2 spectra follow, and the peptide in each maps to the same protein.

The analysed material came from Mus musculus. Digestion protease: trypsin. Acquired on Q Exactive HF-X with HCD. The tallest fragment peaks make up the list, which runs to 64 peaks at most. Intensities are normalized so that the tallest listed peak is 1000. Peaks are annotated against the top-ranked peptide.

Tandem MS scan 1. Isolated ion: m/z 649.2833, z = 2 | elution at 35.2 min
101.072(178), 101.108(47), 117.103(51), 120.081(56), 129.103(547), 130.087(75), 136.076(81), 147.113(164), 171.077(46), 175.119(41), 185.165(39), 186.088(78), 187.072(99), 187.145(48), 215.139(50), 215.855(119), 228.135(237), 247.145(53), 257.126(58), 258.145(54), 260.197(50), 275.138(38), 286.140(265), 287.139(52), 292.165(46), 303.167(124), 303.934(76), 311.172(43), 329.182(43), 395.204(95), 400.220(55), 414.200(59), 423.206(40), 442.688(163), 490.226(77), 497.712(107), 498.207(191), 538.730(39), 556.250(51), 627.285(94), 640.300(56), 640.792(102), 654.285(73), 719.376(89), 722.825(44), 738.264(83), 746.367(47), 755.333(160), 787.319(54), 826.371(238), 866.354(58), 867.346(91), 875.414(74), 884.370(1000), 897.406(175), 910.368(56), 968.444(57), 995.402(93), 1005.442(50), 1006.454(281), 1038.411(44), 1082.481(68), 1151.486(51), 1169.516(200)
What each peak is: y1 +K 147.113, y4 +NND 490.226, y5 +H 627.285, y6 +C[+57.0215] 787.319, y7 +P 884.370, y7(2+) 442.688, y9(2+) +VQ 556.250, b2 +AD 187.072, b3 +V 286.140, b4 +Q 414.200, y1-H2O 129.103, y1-NH3 130.087, y7-H2O 866.354, y7-NH3 867.346, y8-NH3 995.402, y8-H2O(2+) 497.712, y8-NH3(2+) 498.207, a3 258.145, int. PC[+57.0215]HNND 738.264, imm. Q 101.072, imm. K 101.108
Top candidate: ADVQPC[+57.0215]HNNDK (firm, 99%)

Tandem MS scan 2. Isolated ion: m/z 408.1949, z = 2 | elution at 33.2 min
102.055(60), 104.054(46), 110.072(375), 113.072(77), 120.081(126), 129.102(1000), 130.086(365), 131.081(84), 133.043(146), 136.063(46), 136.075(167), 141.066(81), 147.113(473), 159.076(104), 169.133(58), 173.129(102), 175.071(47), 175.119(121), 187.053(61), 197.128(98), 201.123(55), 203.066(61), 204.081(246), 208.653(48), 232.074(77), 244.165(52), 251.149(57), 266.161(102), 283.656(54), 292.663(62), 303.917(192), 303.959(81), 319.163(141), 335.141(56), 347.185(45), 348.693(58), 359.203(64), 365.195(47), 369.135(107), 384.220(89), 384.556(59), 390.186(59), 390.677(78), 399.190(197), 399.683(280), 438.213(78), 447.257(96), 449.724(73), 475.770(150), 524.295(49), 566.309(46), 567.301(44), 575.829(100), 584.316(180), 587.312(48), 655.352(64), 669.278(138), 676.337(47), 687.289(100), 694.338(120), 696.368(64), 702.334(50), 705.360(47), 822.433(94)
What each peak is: y1 +K 147.113, y3 +GD 319.163, y4 +K 447.257, y5 +H 584.316, y5(2+) 292.663, y6 +A 655.352, b2 +C[+57.0215]A 232.074, b3 +H 369.135, b6 +KGD 669.278, b6(2+) 335.141, y1-H2O 129.102, y1-NH3 130.086, y5-H2O 566.309, y5-H2O(2+) 283.656, a1 133.043, a2 204.081, parent-H2O(2+) 399.190, parent-NH3(2+) 399.683, int. HK 266.161, int. HKGD 438.213, imm. H 110.072
Top candidate: C[+57.0215]AHKGDK (good, 95%)

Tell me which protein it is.
Mucin-2 (Fcgbp, E9Q9C6).